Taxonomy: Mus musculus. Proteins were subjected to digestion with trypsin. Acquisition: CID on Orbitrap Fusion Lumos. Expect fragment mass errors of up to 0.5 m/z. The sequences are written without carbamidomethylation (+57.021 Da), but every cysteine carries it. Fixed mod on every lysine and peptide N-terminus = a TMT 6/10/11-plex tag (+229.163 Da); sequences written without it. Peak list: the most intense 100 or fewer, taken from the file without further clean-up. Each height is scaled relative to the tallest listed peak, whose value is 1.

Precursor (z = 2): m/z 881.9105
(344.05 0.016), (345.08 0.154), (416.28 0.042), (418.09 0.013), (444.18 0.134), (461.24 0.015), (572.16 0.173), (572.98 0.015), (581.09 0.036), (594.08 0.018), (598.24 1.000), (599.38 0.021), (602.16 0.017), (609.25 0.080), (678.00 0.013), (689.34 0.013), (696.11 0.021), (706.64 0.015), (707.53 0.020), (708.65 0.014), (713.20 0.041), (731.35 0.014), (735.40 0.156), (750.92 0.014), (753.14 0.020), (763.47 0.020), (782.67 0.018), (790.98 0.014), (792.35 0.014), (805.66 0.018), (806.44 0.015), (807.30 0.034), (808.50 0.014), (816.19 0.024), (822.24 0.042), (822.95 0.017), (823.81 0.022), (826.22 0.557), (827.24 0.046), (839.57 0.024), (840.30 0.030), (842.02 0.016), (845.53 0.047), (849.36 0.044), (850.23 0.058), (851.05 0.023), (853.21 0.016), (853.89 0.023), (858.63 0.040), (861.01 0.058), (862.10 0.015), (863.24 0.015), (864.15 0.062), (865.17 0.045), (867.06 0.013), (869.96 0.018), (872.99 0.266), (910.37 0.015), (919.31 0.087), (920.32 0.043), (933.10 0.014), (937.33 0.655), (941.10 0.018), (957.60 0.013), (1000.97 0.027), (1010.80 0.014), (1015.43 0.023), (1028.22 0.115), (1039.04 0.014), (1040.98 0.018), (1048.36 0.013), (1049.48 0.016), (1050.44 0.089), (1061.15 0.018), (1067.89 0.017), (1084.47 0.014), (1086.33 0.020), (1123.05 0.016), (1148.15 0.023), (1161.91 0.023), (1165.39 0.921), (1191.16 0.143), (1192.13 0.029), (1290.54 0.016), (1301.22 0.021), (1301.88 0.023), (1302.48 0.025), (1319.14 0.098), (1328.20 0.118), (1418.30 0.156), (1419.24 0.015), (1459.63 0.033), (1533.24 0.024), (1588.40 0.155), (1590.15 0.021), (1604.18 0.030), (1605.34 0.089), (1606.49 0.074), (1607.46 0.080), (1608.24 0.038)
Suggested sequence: DVQYSDIDYMER [99%]
Formula: C73[13C]4H116N17[15N]O27S; Monoisotopic mass: 1761.8083 Da; Explained intensity: 75%; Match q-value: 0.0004; Protein: Sucrase-isomaltase, intestinal (Mgam, A0A571BF69); Species: Mus musculus; Observed mass: 1761.806 Da
Marked peaks:
598.24,y4+
1165.39,b8+
937.33,b6+
826.22,y6+
872.99,precursor-H2O++
572.16,b3+
1418.30,y11+
735.40,b4+
1588.40,b11+
345.08,b1+
1191.16,y9+
444.18,b2+
1328.20,b9+
1028.22,y8+
1319.14,y10+
1050.44,b7+
919.31,b6-H2O+
827.24,y6+ 13C
822.24,b5+
416.28,a2+
713.20,y5+
581.09,y4-NH3+
1459.63,b10+
1192.13,y9+ 13C
1302.48,y10-NH3+
696.11,y5-NH3+
599.38,y4+ 13C
1419.24,y11+ 13C
572.98,b3+ 13C